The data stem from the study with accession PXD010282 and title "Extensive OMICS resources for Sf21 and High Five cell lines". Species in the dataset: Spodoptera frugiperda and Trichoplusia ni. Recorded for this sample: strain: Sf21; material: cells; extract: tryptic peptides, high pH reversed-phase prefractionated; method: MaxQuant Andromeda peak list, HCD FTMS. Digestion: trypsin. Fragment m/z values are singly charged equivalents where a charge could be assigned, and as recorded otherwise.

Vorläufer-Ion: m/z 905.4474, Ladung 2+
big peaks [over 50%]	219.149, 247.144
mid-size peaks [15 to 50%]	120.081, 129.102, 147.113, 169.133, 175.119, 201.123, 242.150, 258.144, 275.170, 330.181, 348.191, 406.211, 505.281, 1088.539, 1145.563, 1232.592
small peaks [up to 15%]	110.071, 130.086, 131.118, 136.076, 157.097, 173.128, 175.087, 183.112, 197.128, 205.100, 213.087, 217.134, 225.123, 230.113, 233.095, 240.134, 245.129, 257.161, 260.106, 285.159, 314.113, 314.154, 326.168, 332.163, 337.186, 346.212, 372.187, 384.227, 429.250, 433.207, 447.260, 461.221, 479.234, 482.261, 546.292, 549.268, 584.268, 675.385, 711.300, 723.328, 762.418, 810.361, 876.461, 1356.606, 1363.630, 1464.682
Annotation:
y1+ 147.113
y2+ 275.170
y3+ 406.211
y4+ 505.281
y6+ 675.385
y7+ 762.418
y8+ 876.461
y10+ 1088.539
y11+ 1145.563
y12+ 1232.592
y13+ 1363.630
y14+ 1464.682
b2+ 247.144
b3+ 346.212
b4+ 447.260
y1-H2O+ 129.102
y1-NH3+ 130.086
y2-H2O+ 257.161
y2-NH3+ 258.144
b4-H2O+ 429.250
a2+ 219.149
internal VT-CO 173.128
internal VT-H2O 183.112
internal VT 201.123
internal TM-CO 205.100
internal PD 213.087
internal TM 233.095
internal MQ 260.106
internal VTM-H2O 314.154
internal FVT-H2O 330.181
internal VTM 332.163
internal FVT 348.191
internal NSGL 372.187
internal FVTM 479.234
internal PDNSGL 584.268
immonium F 120.081
Possible peptides:
- VFVTMSGPDNSGLVMQK - firm
Theoretical neutral mass: 1808.8801 Da; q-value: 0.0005; Source protein: Translation initiation factor eIF2B subunit alpha (LOC118269579, A0A2H1VK25); Position in protein: 151-167; Species: Spodoptera frugiperda; Precursor neutral mass: 1808.880 Da; Stretches of unproven order: V1-F2, P8-D9, G12-L13